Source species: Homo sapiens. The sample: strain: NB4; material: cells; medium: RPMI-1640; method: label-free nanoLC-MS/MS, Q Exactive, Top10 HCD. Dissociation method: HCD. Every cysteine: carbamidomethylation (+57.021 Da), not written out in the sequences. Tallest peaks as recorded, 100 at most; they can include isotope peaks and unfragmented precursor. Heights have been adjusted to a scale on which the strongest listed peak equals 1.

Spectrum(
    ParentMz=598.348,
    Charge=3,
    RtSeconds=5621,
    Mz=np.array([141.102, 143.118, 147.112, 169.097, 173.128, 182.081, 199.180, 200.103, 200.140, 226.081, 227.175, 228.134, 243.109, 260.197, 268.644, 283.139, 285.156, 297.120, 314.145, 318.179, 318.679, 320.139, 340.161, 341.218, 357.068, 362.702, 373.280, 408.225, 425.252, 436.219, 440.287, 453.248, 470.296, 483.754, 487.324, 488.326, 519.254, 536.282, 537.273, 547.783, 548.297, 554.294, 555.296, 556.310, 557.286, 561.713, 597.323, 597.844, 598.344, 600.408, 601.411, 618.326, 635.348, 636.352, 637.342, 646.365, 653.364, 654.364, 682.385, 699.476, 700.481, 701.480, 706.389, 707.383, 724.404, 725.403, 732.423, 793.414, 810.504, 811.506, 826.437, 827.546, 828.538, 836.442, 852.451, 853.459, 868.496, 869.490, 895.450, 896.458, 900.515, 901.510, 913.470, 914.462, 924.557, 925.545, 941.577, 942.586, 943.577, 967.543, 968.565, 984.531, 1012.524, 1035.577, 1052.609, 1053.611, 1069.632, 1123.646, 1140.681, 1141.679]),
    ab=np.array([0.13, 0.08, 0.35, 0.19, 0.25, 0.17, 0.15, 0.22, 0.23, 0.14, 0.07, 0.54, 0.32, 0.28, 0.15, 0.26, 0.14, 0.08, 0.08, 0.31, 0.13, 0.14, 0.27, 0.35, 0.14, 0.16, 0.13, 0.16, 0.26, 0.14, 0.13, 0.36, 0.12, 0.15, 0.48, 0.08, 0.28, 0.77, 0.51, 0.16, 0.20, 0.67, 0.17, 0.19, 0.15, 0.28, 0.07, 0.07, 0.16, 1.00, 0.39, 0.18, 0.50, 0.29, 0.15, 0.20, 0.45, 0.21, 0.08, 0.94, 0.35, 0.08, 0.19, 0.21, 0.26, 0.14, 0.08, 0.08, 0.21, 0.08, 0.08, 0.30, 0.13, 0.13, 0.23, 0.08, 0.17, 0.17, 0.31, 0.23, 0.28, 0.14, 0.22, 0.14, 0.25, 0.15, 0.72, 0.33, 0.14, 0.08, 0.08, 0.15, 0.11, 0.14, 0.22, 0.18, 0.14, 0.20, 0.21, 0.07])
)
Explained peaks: 147.112 y1 +K; 260.197 y2 +I; 373.280 y3 +L; 487.324 y4 +N; 600.408 y5 +L; 699.476 y6 +V; 941.577 y8 +NQ; 1069.632 y9 +Q; 1140.681 y10 +A; 169.097 b2 +PA; 283.139 b3 +N; 340.161 b4 +G; 453.248 b5 +L; 554.294 b6 +T; 653.364 b7 +V; 724.404 b8 +A; 852.451 b9 +Q; 470.296 y4-NH3; 810.504 y7-NH3; 924.557 y8-NH3; 1052.609 y9-NH3; 1123.646 y10-NH3; 436.219 b5-NH3; 536.282 b6-H2O; 537.273 b6-NH3; 635.348 b7-H2O; 706.389 b8-H2O; 141.102 a2; 425.252 a5; 598.344 precursor^3+; 199.180 internal LI-CO; 200.103 internal AQ; 200.140 internal QV-CO; 227.175 internal LI; 228.134 internal QV; 243.109 internal QN; 285.156 internal NGL; 314.145 internal AQN; 341.218 internal QVL; 440.287 internal VLNL; 488.326 y4 isotope; 555.296 b6 isotope; 601.411 y5 isotope; 636.352 b7-H2O isotope; 654.364 b7 isotope; 700.481 y6 isotope; 701.480 y6 2nd isotope; 725.403 b8 isotope; 811.506 y7-NH3 isotope; 853.459 b9 isotope; 942.586 y8 isotope; 1053.611 y9-NH3 isotope; 1141.679 y10 isotope
Putative peptide: PANGLTVAQNQVLNLIK - secure, 99%
Mods: none
Formula: C79H137N23O24
Theoretical neutral mass: 1792.0207 Da
Explained intensity: 67%
Observed mass: 1792.022 Da
Order taken from the database: P1-A2, N10-Q11